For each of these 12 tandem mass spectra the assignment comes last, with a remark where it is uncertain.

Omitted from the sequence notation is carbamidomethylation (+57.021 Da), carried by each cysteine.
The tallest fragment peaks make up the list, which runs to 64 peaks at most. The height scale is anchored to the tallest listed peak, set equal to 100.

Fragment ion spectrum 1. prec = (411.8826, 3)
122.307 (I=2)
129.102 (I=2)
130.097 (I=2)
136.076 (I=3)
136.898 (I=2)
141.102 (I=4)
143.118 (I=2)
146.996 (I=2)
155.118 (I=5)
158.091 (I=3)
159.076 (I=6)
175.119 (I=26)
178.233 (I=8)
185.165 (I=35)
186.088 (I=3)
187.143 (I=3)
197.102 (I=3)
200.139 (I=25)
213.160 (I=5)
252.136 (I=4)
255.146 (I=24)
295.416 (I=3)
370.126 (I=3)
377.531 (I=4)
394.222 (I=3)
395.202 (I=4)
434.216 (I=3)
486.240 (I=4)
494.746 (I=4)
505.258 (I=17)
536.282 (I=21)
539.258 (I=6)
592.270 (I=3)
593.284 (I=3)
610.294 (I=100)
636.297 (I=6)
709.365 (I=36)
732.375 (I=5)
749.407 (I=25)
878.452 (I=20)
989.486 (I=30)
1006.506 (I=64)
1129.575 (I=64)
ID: NIQEGRPTYR
Assignment confidence: very likely
Ion assignments:
136.076,immonium Y
158.091,y1-NH3
175.119,y1
200.139,a2
494.746,y8-H2O^2
536.282,y4
732.375,y6-NH3
749.407,y6
878.452,y7
989.486,y8-NH3
1006.506,y8

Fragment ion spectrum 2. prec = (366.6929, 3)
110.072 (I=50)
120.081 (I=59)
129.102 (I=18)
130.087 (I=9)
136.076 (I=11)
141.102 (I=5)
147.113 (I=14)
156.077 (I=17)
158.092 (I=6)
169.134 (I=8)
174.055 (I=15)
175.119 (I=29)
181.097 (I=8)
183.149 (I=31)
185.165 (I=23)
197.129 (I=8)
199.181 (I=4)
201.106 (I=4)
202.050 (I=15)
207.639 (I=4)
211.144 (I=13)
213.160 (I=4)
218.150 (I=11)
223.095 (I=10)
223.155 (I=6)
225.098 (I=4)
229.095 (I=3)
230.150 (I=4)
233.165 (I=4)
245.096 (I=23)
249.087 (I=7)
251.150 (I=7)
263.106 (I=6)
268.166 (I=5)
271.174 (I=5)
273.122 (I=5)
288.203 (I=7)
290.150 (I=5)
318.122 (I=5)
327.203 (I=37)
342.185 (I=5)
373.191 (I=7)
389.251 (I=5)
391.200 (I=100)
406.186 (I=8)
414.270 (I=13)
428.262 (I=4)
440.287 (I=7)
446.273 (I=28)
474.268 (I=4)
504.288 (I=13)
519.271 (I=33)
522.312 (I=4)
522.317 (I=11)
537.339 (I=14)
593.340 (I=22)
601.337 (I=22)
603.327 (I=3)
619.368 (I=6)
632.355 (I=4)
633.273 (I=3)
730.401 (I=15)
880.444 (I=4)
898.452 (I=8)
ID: none found

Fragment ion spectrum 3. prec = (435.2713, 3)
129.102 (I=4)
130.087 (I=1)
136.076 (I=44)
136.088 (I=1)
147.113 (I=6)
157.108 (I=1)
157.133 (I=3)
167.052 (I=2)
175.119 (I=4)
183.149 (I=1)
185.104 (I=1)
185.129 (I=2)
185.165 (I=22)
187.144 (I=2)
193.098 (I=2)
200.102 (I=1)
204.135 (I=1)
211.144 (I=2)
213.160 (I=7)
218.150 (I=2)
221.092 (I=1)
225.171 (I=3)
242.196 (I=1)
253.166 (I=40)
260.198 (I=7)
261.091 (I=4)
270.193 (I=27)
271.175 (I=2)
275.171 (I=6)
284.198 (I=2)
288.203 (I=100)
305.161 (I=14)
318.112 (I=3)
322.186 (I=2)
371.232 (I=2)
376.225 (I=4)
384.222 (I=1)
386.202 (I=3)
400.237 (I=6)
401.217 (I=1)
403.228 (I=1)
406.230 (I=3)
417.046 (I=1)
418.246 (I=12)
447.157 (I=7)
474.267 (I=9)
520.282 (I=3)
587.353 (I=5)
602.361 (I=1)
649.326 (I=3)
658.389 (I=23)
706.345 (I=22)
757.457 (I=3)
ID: no peptide assigned

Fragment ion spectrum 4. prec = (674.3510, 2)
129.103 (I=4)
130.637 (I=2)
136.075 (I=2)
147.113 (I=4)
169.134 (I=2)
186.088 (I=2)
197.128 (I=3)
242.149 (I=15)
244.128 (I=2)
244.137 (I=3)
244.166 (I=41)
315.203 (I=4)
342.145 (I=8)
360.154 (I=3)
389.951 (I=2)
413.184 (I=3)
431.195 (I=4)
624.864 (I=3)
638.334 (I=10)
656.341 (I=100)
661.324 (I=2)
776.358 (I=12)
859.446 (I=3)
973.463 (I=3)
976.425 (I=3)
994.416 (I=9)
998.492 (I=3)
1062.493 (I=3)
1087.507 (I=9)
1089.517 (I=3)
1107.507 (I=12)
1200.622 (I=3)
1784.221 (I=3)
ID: not identified

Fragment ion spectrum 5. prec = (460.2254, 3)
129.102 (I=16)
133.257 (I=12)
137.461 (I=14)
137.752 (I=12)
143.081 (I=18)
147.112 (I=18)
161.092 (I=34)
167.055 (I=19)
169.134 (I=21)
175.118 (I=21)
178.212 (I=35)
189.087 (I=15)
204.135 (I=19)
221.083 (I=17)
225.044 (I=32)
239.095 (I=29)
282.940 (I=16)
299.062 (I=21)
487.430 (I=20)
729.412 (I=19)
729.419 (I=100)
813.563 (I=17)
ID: no confident match

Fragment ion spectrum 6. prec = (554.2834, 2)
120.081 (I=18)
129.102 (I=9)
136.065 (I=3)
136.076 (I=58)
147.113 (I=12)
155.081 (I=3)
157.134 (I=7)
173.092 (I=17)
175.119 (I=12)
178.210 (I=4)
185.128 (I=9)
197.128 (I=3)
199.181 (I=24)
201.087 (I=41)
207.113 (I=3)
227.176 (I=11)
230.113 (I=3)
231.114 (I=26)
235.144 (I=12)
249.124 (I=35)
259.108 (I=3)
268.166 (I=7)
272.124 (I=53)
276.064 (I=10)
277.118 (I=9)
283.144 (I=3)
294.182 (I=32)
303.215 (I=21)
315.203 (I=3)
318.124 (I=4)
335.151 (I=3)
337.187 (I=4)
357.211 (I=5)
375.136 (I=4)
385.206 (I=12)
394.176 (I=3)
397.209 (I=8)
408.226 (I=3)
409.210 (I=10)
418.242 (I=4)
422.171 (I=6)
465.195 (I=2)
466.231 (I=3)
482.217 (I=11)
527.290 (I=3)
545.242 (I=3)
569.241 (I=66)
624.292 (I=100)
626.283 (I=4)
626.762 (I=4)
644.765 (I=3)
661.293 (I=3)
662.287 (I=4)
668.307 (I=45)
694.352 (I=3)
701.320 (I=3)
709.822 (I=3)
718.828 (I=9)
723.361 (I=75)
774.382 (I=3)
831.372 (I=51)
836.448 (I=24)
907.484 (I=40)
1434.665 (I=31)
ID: AEALVAAFCR
Assignment confidence: near certain
Ion assignments:
120.081,immonium F
157.134,AL-CO internal
173.092,a2
175.119,y1
185.128,AL internal
201.087,b2
272.124,b3
318.124,y2-NH3
335.151,y2
357.211,a4
385.206,b4
465.195,y3-NH3
482.217,y3
624.292,y5
723.361,y6
836.448,y7
907.484,y8

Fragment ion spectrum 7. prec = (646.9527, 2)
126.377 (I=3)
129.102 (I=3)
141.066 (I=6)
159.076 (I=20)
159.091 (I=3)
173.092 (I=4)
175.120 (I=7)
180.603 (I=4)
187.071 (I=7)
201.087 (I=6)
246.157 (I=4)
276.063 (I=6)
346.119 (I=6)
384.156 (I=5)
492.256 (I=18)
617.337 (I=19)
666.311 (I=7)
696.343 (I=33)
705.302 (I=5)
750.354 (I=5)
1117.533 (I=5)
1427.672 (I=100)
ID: no reliable match

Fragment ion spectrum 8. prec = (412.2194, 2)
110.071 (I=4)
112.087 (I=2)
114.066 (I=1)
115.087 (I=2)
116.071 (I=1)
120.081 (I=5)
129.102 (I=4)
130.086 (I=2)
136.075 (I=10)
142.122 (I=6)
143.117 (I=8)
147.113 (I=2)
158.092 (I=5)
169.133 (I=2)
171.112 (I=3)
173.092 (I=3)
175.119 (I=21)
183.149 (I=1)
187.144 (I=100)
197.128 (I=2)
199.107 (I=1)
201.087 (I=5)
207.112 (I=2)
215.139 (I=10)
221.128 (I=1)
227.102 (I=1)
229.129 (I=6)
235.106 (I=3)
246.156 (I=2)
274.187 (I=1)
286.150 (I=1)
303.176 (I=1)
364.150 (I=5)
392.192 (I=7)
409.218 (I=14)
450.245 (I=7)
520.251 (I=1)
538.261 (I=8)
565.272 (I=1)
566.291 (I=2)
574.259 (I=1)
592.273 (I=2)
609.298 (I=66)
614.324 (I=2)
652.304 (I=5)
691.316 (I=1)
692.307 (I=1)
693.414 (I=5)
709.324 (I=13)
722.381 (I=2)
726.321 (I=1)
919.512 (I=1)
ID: TIAEYAR
Assignment confidence: near certain
Ion assignments:
112.087,immonium R-NH3
136.075,immonium Y
158.092,y1-NH3
173.092,AE-CO internal
175.119,y1
187.144,a2
197.128,b2-H2O
201.087,AE internal
207.112,YA-CO internal
215.139,b2
229.129,y2-NH3
235.106,YA internal
246.156,y2
364.150,AEY internal
392.192,y3-NH3
409.218,y3
520.251,y4-H2O
538.261,y4
592.273,y5-NH3
609.298,y5
722.381,y6

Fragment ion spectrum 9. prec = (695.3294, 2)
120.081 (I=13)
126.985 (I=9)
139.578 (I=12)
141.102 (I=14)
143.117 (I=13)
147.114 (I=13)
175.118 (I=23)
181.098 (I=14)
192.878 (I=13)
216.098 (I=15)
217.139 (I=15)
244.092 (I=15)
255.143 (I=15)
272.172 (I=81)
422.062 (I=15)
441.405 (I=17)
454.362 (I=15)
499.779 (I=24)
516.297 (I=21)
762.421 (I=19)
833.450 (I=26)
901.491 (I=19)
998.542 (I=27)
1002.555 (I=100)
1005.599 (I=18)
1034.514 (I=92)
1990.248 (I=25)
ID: no confident match

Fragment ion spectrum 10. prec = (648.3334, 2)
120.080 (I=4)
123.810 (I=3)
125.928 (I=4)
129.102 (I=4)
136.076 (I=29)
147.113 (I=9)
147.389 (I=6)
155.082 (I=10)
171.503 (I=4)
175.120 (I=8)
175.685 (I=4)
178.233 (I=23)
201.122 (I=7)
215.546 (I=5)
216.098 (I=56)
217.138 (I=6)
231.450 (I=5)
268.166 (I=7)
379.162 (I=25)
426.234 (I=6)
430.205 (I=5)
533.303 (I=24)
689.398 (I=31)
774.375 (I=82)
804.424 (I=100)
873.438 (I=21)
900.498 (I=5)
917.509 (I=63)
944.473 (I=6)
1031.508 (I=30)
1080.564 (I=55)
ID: none found

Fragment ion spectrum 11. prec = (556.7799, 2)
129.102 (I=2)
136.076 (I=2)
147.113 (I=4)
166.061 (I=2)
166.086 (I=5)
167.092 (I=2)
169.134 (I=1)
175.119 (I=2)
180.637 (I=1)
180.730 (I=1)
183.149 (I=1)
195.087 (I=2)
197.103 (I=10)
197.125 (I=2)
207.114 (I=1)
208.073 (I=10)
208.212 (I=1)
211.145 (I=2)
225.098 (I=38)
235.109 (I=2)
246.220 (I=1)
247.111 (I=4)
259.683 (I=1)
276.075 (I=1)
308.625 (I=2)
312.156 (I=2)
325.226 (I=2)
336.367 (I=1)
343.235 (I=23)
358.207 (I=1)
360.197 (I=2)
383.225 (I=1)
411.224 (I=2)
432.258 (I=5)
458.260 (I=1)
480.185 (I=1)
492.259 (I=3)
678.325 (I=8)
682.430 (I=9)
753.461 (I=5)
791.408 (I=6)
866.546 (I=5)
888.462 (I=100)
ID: SHPLMDSAVR
Assignment confidence: very likely
Ion assignments:
175.119,y1
183.149,PL-CO internal
197.103,a2
211.145,PL internal
225.098,b2
432.258,y4
678.325,y6
791.408,y7
888.462,y8

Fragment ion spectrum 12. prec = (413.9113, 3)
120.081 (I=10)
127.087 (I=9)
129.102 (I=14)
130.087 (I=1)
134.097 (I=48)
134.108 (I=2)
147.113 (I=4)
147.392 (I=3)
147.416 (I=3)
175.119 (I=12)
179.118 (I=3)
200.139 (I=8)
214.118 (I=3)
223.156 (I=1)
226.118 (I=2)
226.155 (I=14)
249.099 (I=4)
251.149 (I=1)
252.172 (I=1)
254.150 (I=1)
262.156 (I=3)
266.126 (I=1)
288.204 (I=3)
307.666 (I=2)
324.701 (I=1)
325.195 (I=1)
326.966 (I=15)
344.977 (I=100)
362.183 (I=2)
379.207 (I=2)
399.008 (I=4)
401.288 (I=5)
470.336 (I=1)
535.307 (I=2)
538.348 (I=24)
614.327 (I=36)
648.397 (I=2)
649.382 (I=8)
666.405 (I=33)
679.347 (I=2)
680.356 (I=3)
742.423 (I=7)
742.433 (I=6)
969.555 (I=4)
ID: not identified

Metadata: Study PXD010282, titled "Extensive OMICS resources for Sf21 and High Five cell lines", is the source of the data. Species in the dataset: Spodoptera frugiperda and Trichoplusia ni. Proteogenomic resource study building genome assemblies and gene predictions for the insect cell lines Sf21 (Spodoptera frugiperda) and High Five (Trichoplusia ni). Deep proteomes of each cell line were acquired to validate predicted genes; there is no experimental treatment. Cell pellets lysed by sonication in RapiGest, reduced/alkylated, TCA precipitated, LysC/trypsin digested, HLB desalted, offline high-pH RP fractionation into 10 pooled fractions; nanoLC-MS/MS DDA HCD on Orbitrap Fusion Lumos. Digested with trypsin. The peak lists were processed by MaxQuant, which moves fragments of known charge to their 1+ m/z.